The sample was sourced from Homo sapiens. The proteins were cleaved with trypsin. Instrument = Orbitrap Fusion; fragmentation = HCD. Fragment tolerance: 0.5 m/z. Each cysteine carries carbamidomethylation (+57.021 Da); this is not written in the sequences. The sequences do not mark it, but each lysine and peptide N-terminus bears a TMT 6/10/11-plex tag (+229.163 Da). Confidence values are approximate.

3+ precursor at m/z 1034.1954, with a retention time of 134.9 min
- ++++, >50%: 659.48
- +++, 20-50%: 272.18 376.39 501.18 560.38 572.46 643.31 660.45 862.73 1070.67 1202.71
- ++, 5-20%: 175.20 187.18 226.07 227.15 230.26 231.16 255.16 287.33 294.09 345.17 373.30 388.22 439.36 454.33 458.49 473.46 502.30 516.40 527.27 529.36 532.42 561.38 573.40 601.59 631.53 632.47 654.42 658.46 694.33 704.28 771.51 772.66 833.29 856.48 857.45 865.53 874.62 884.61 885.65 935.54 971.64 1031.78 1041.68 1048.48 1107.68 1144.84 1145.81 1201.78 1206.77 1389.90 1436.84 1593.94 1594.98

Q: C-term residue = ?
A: Arginine [R].

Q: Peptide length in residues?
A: Residues: 26.

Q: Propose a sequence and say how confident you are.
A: TTQVPQFLYEAGFSSEDSIIGVTEPR (high)

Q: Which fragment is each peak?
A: 659.48 b4+; 272.18 y2+; 660.45 b4+ M+1; 560.38 b3+; 884.61 y8+ or b6+; 658.46 y6+; 502.30 y4+; 971.64 y9+; 1031.78 b7+; 833.29 y16++; 1389.90 y13+; 771.51 y7+; 1144.84 b8+; 856.48 b13++; 1145.81 b8+ M+1; 631.53 a4+; 1436.84 b10+; 1593.94 y15+; 532.42 a3+; 175.20 y1+

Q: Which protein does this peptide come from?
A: Probable ATP-dependent RNA helicase DHX37 (DHX37, Q8IY37), residues 282 to 307.

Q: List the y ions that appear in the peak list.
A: y1, y2, y4, y6, y7, y9, y13, y15 and y16.

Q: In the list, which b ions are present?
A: b3, b4, b7, b8, b10 and b13.